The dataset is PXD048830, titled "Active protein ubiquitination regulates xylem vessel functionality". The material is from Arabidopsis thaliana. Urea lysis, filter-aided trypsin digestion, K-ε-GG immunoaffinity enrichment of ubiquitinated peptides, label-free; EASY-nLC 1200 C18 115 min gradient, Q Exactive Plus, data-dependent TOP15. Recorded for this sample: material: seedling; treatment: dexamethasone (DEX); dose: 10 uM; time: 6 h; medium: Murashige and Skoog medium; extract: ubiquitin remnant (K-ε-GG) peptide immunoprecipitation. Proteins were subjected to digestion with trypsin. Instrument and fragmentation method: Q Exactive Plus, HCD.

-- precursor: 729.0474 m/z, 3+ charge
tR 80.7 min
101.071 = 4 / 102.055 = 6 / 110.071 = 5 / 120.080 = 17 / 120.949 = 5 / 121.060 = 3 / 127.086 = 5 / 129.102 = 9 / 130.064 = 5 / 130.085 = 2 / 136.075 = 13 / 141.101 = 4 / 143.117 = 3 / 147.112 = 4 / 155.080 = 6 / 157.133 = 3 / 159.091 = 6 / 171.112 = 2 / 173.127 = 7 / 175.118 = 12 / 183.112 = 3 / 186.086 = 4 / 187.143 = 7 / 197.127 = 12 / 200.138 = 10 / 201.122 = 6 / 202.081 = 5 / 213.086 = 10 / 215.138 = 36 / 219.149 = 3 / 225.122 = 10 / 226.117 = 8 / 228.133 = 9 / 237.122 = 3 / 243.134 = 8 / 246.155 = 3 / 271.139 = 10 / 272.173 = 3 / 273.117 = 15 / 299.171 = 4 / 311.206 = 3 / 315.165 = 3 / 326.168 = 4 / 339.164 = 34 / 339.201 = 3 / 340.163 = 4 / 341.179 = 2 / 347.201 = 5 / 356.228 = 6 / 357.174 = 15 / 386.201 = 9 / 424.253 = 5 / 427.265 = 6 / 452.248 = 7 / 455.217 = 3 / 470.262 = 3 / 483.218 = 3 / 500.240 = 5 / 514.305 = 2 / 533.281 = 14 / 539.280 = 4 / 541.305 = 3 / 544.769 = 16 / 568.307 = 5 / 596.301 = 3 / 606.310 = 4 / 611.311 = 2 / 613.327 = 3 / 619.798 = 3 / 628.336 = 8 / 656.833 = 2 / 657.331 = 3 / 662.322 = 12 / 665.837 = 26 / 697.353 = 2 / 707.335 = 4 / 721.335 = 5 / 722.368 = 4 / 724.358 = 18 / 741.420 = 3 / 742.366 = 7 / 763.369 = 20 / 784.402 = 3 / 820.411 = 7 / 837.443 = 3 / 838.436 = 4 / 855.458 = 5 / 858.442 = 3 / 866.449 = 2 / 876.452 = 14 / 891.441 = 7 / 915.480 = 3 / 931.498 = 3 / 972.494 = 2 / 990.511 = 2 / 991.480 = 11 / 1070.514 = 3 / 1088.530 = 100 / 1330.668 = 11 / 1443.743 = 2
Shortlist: {"ELNLSNAIK[GG]PDLTEWTAR": "99%"}
Mods: a diglycine remnant of ubiquitin on K9; Elemental formula: C95H153N27O32; Theoretical neutral mass: 2184.1175 Da; Precursor mass error: +1.3 ppm; Bond coverage: 14 of 17; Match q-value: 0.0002; Observed mass: 2184.120 Da
Peak annotations: a_1 102.055; Imm-W 159.091; internal LS-CO 173.127; y_1 175.118; internal LS-H2O 183.112; internal NA 186.086; internal LN-CO 200.138; internal LS 201.122; internal SN 202.081; internal PD 213.086; a_2 215.138; b_2-H2O 225.122; internal LN 228.133; b_2 243.134; y_2 246.155; internal SNA 273.117; internal NAI 299.171; internal NLS 315.165; internal PDL 326.168; b_3-H2O 339.164; y_3 347.201; internal IK[GG] 356.228; b_3 357.174; internal LSNA 386.201; internal AIK[GG] 427.265; b_4-H2O 452.248; b_4 470.262; y_4 533.281; b_5-H2O 539.280; internal NAIK[GG] 541.305; y_9++ 544.769; internal IK[GG]PD 568.307; y_10-H2O++ 656.833; y_10-NH3++ 657.331; y_5 662.322; y_10++ 665.837; b_7-H2O 724.358; b_7 742.366; y_6 763.369; b_8-H2O 837.443; b_8 855.458; y_14++ 858.442; y_7 876.452; y_8 991.480; y_9-H2O 1070.514; y_9 1088.530; y_10 1330.668; y_11 1443.743